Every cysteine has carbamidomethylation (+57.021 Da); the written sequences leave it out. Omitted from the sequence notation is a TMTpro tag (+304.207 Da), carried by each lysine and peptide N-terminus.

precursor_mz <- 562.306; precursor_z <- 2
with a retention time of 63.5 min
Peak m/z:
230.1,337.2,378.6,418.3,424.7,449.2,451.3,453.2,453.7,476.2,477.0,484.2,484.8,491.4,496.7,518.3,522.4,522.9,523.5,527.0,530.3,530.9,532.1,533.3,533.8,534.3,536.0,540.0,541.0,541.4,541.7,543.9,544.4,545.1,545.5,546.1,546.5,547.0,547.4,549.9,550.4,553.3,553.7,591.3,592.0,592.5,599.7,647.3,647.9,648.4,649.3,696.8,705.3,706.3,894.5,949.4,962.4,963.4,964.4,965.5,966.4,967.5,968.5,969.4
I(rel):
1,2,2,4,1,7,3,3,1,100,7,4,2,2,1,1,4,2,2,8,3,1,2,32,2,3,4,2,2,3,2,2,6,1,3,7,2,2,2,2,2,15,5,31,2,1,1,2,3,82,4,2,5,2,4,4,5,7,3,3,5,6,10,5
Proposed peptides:
1) LDDGPFR: almost certain, 98%
Explained intensity: 61%; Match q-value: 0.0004; Protein: Putative polyketide cyclase /reductase (KY5_0173, A0A291Q0G9); Protein positions: 92-98; Organism: Streptomyces formicae; Precursor neutral mass: 1122.597 Da
Fragment annotation: y(4) 476.2; y(5) 591.3; b(1) 418.3; b(2) 533.3; b(3) 648.4; b(4) 705.3; b(6) 949.4; precursor-H2O²⁺ 553.3; b(3) iso1 649.3

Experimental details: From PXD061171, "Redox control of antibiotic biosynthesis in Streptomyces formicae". Source species: Streptomyces formicae. Sample details: material: whole-cell biomass; medium: SFM agar; time: 5 days growth. The proteins had been digested by trypsin. The measurements used Orbitrap Eclipse as the mass spectrometer and CID for fragmentation. Fragment tolerance: 0.5 m/z.